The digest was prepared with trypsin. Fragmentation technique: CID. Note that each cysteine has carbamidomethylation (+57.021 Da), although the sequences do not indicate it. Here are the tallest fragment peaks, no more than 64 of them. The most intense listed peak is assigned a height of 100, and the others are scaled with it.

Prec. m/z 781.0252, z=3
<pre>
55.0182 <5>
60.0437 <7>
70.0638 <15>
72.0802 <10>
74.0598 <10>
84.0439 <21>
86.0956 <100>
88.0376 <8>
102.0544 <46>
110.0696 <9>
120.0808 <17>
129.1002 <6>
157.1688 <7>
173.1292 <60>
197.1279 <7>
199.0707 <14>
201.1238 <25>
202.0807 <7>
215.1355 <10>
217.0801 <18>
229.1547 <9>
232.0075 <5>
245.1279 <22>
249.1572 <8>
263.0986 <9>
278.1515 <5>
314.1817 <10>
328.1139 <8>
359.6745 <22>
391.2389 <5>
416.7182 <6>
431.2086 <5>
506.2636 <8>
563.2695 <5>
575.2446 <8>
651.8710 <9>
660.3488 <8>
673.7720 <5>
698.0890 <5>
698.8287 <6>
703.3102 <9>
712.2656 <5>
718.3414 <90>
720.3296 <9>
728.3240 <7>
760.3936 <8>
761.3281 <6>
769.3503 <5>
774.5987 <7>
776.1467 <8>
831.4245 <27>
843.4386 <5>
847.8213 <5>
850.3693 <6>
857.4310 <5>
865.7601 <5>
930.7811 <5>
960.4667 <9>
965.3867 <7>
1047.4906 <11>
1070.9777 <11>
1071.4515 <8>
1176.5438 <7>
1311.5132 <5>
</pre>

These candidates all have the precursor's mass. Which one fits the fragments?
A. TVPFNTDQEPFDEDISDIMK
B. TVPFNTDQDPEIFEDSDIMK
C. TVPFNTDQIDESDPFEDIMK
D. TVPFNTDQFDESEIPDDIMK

D, sequence TVPFNTDQFDESEIPDDIMK.

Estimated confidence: 99%
Peaks accounted for: 86.0956 immonium L/I, 718.3414 y6, 173.1292 a2, 102.0544 immonium E, 831.4245 y7, 201.1238 b2, 359.6745 y6^2, 245.1279 internal PF, 84.0439 immonium E-H2O, 217.0801 internal TD, 120.0808 immonium F, 70.0638 immonium P, 199.0707 internal TD-H2O, 1070.9777 y18^2, 1047.4906 y9, 74.0598 y1^2, 72.0802 immonium V, 960.4667 y8, 575.2446 internal PFNTD, 88.0376 immonium D, 328.1139 internal PDD, 506.2636 y4, 197.1279 internal VP, 60.0437 immonium S, 1176.5438 y10, 129.1002 y1-H2O, 278.1515 y2, 391.2389 y3